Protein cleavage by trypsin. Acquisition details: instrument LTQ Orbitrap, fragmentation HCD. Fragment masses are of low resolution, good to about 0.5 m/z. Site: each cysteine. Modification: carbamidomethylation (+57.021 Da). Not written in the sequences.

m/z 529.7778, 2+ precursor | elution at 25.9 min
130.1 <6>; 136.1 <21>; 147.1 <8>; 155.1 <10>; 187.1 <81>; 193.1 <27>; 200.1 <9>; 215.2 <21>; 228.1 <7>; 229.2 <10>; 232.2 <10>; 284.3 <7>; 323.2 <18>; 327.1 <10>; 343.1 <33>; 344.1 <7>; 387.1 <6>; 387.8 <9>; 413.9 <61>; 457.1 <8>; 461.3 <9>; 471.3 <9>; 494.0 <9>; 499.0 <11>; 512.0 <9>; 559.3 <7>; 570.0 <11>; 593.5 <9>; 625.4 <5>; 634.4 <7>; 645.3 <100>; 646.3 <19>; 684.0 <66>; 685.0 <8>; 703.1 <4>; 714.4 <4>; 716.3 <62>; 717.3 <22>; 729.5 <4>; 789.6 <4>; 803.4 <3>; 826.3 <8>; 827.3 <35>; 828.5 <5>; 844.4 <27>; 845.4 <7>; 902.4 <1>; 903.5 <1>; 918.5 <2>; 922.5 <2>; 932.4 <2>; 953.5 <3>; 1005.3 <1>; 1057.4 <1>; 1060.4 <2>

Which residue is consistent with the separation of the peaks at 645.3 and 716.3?
For a gap of 71.0, the match is alanine (A), with residue mass 71.0.

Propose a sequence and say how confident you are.
  DVQAPSSNIK 99%

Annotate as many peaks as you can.
mz,ion
147.1,y1+ +K
461.3,y4+ +SNI
645.3,y6+ +PS
323.2,y6++
716.3,y7+ +A
844.4,y8+ +Q
215.2,b2+ +DV
343.1,b3+ +Q
130.1,y1-NH3+
826.3,y8-H2O+
827.3,y8-NH3+
187.1,a2+
413.9,y8-H2O++ or b4+
646.3,y6+ isotope
717.3,y7+ isotope
828.5,y8-NH3+ isotope
845.4,y8+ isotope

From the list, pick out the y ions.
y1, y4, y6, y7 and y8.